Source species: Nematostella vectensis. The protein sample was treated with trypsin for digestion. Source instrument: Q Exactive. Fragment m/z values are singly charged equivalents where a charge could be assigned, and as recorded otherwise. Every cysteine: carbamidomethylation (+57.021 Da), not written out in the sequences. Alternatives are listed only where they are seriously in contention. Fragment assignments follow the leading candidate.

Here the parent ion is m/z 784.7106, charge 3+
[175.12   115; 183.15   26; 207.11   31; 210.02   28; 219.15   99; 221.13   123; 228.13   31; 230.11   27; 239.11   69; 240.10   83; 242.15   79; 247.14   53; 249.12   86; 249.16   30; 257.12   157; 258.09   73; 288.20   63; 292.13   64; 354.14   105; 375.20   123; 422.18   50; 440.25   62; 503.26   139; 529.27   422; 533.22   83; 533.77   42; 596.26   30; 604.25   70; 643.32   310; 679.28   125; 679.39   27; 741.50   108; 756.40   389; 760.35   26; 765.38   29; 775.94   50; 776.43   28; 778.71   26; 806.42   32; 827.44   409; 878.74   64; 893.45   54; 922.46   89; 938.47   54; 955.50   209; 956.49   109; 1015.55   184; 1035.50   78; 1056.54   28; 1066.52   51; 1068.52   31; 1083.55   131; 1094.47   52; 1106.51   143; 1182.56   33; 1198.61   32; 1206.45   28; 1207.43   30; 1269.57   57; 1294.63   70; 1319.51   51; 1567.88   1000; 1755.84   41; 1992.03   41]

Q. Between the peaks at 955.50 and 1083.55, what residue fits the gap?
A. The two peaks differ by 128.05; this matches glutamine (Q), residue mass 128.06.

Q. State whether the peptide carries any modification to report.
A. Nope.

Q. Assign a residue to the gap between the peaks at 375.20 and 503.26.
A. The step is 128.06; glutamine (Q) has residue mass 128.06 and matches it.

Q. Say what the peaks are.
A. {"175.12": "y1", "529.27": "y4", "643.32": "y5", "756.40": "y6", "827.44": "y7", "955.50": "y8", "1083.55": "y9", "247.14": "b2", "375.20": "b3", "503.26": "b4", "760.35": "b6", "1106.51": "b9", "1269.57": "b10", "938.47": "y8-NH3", "1066.52": "y9-NH3", "533.77": "y9-NH3(2+)", "219.15": "a2", "778.71": "precursor-H2O(3+)", "228.13": "VQ internal", "257.12": "QQ internal", "258.09": "PC internal", "292.13": "YQ internal", "533.22": "QPCF internal"}

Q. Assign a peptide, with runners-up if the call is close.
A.
- FVQQPCFQAYQQALNPQER: 99%

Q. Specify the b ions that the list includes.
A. b2, b3, b4, b6, b9 and b10.

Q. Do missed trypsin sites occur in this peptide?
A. No.